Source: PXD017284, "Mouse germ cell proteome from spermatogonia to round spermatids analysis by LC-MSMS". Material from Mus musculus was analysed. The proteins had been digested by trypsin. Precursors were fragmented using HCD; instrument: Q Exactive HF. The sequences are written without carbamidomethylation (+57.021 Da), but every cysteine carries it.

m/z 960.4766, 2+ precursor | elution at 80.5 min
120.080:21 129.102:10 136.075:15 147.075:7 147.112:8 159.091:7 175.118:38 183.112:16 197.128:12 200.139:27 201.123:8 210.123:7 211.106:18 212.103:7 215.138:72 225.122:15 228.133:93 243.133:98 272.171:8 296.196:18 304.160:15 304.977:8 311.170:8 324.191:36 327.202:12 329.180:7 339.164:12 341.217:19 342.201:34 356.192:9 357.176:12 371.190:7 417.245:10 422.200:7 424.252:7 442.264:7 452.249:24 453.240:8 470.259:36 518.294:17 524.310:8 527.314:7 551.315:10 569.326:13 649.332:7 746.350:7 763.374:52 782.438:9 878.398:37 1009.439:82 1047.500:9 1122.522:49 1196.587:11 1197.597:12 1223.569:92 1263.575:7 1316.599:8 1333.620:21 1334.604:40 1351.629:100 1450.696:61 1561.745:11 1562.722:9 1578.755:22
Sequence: ELVQVQTLMDNMTLER
Confidence: 0.99
Other contenders: none found
Mods: none; Molecular formula: C80H138N22O28S2; Calculated mass: 1918.9492 Da; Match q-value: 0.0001; From protein: Early endosome antigen 1 (Eea1, Q8BL66); Measured neutral mass: 1918.939 Da
Peak labels: 175.118 is y1, 304.160 is y2, 417.245 is y3, 518.294 is y4, 649.332 is y5, 763.374 is y6, 878.398 is y7, 1009.439 is y8, 1122.522 is y9, 1223.569 is y10, 1351.629 is y11, 1450.696 is y12, 1578.755 is y13, 243.133 is b2, 342.201 is b3, 470.259 is b4, 569.326 is b5, 746.350 is y6-17, 1333.620 is y11-18, 1334.604 is y11-17, 225.122 is b2-18, 324.191 is b3-18, 452.249 is b4-18, 551.315 is b5-18, 215.138 is a2, 442.264 is a4, 200.139 is internal VQ-28, 228.133 is internal VQ, 311.170 is internal VQT-18, 327.202 is internal VQV, 329.180 is internal VQT, 341.217 is internal LVQ, 356.192 is internal QVQ